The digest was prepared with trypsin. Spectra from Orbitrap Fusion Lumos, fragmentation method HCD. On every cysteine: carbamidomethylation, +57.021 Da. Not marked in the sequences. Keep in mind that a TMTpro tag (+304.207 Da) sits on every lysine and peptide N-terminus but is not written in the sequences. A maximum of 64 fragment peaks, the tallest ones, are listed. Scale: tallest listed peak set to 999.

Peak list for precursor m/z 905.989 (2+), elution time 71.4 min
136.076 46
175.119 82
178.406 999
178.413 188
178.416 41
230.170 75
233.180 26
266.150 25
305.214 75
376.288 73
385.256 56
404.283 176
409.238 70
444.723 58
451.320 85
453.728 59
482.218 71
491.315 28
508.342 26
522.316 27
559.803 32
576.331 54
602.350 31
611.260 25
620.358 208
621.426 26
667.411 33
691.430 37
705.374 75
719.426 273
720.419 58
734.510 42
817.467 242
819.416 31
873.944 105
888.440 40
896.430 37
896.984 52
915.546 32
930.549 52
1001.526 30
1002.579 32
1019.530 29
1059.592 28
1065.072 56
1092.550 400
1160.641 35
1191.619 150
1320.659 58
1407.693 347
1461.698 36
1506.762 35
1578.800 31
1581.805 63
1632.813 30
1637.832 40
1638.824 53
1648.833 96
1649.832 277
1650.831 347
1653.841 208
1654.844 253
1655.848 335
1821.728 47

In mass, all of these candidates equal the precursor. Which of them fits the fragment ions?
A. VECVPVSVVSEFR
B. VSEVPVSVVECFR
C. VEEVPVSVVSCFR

B: VSEVPVSVVECFR.

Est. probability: 99%
Peak labels: {"y1": 175.119, "tag ion": 305.214, "a1": 376.288, "b1": 404.283, "y3": 482.218, "b2": 491.315, "b3-H2O": 602.350, "y4": 611.260, "b3": 620.358, "a4": 691.430, "b4": 719.426, "y7": 896.430, "p-H2O++": 896.984, "b6": 915.546, "b7": 1002.579, "y9": 1092.550, "y10": 1191.619, "y11": 1320.659, "y12": 1407.693}